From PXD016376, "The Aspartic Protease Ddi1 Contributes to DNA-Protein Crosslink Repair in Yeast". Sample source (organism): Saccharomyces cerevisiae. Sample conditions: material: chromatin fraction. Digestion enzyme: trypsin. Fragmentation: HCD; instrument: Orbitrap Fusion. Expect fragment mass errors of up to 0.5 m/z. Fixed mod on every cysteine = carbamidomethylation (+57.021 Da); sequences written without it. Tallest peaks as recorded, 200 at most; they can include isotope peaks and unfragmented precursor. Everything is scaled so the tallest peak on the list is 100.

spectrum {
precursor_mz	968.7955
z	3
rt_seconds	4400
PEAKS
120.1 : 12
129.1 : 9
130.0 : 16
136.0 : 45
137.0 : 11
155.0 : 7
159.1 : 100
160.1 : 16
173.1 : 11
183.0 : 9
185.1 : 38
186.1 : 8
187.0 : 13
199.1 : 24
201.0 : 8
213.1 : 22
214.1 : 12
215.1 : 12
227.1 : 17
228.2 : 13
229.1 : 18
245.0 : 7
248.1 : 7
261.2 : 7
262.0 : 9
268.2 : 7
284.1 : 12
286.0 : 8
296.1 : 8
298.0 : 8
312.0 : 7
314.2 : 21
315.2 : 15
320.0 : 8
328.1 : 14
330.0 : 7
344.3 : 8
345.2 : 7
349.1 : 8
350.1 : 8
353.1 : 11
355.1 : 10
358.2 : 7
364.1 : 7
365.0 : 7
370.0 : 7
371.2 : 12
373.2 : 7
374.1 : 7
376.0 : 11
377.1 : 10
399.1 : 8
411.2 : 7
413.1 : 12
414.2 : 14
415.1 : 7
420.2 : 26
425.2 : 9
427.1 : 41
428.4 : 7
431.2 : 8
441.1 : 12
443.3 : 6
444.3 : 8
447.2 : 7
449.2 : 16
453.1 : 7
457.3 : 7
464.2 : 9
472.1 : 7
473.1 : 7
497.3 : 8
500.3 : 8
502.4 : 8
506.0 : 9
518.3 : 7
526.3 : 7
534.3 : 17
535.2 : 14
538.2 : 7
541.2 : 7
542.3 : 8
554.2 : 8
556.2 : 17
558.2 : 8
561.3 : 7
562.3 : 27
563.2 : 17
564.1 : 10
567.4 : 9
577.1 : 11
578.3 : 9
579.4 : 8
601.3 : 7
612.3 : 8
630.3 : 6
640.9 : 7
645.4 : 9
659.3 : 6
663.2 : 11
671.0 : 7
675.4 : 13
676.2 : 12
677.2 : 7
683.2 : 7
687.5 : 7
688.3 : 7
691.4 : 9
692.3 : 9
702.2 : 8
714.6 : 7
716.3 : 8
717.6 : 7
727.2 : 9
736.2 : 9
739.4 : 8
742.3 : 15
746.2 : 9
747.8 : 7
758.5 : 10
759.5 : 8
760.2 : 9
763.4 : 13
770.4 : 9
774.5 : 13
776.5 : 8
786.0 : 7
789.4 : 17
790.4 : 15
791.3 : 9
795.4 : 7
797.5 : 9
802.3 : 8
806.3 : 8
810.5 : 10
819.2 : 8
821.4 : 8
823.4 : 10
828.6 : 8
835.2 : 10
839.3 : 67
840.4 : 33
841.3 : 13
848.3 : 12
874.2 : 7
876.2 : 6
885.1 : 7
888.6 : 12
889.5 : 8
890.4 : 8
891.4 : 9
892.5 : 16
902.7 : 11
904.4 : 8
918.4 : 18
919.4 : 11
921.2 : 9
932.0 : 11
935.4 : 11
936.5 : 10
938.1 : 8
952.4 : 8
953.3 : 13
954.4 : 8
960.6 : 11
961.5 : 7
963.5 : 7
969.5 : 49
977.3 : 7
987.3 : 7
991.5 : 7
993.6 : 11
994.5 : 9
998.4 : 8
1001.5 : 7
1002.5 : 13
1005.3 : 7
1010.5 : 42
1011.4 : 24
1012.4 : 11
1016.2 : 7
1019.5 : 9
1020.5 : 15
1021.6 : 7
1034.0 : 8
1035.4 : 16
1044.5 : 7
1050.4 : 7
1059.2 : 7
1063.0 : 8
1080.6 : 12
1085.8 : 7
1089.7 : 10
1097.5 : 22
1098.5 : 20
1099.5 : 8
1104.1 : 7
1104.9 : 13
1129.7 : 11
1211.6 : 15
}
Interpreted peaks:
- 185.1: y1 +R(+10.01)
- 427.1: y3 +IE
- 556.2: y4 +E
- 742.3: y5 +W
- 839.3: y6 +P
- 953.3: y7 +N
- 1010.5: y8 +G
- 1097.5: y9 +S
- 227.1: b2 +II
- 399.1: b4 +DG
- 789.4: b7 +YQV
- 918.4: b8 +E
- 1019.5: b9 +T
- 296.1: y2-H2O
- 821.4: y6-H2O
- 1002.5: b9-NH3
- 199.1: a2
- 314.2: y2 or a3
- 136.0: immonium Y
- 159.1: immonium W
- 840.4: y6 13C
- 919.4: b8 13C
- 954.4: y7 13C
- 1011.4: y8 13C
Possible sequences:
1. IIDGYQVETPDYWLNSGNPWEIER(+10.01) (high, 99%)
Modifications: a heavy SILAC label on R24 | Chemical formula: C126[13C]6H188N28[15N]4O42 | Calculated monoisotopic mass: 2903.3642 Da | Mass error: +0.2 ppm | Share of listed intensity explained: 26% | Backbone bonds with an ion: 13 of 23 | Protein: Glycogen phosphorylase (GPH1, P06738) | Location: 223-246 | Organism: Saccharomyces cerevisiae | Observed mass: 2903.365 Da